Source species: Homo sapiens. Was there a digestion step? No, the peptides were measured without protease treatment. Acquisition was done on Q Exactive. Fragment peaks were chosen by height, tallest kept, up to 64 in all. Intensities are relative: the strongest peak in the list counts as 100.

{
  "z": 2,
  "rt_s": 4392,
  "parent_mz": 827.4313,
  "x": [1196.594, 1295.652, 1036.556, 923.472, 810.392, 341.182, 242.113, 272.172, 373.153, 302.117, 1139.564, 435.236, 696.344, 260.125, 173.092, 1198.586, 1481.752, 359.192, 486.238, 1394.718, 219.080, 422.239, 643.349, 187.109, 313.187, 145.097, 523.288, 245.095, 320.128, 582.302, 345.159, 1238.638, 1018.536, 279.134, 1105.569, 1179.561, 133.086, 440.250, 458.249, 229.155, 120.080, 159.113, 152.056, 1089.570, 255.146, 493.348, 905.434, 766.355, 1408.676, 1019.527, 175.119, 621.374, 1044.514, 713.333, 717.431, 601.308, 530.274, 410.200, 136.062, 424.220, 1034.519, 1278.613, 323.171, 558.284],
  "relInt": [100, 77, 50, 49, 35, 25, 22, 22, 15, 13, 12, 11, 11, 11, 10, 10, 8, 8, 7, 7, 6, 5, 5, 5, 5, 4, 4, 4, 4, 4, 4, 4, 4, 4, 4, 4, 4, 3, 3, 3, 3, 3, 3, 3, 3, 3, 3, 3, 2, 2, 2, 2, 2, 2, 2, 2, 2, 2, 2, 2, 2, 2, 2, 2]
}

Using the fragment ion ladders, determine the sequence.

The precursor is at m/z 827.4313, its charge is 2+, and its neutral mass is 1652.848 Da.

The y series goes from the C-terminus, and its starting value is water plus a proton (19.018):
y1 175.119: +156.101 = R
y2 272.172: +97.053 = P
y3 435.236: +163.064 = Y
y4 582.302: +147.066 = F
y5 696.344: +114.042 = N
y6 810.392: +114.048 = N
y7 923.472: +113.080 = L/I
y8 1036.556: +113.084 = L/I
y9 1139.564: +103.008 = C
y10 1238.638: +99.074 = V
Taking the last y ion from MH+ leaves 415.22 = a gap, not read here

That gives {415.22}VCLLNNFYPR; these steps do not settle the rest. Any L could be I.

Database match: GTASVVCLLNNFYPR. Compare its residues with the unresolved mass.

The gap of 415.22 is GTASV, calculated 415.207.
Its calculated mass is 1652.834 Da, and the precursor gives 1652.848.

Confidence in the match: 99%
Fragment annotation: [(120.080, "immonium F"), (175.119, "y1"), (242.113, "internal TAS-H2O"), (255.146, "y2-NH3"), (260.125, "internal TAS"), (272.172, "y2"), (359.192, "internal TASV"), (435.236, "y3"), (582.302, "y4"), (696.344, "y5"), (810.392, "y6"), (923.472, "y7"), (1019.527, "y8-NH3"), (1036.556, "y8"), (1139.564, "y9"), (1238.638, "y10")]